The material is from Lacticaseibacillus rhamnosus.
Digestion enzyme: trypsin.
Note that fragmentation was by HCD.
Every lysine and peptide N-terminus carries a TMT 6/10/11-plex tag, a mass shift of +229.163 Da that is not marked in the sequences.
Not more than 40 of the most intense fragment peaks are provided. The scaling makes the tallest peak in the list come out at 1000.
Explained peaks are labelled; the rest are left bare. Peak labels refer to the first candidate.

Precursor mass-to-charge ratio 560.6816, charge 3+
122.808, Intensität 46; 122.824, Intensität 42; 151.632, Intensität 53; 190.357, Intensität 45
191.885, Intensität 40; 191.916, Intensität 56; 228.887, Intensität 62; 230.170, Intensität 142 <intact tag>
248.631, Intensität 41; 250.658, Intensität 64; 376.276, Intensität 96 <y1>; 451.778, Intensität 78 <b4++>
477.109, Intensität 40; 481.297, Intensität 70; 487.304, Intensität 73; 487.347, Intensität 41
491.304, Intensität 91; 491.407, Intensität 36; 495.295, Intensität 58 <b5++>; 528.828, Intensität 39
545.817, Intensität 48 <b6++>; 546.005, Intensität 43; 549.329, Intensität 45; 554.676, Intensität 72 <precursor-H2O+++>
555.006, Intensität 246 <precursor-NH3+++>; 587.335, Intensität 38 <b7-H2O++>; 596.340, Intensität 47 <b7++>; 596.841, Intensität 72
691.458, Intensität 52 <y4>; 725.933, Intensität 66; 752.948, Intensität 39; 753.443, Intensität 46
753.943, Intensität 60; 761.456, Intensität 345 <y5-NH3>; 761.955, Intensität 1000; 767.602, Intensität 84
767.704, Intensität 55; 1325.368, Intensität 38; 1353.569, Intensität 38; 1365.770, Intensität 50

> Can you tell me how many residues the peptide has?
9 residues long.

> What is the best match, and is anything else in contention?
SKNNSTTIK, probability 0.99

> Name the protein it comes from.
Lipoprotein (BWR10_06545, A0A807REE4), residues 254 to 262 (shared; other genes: 3).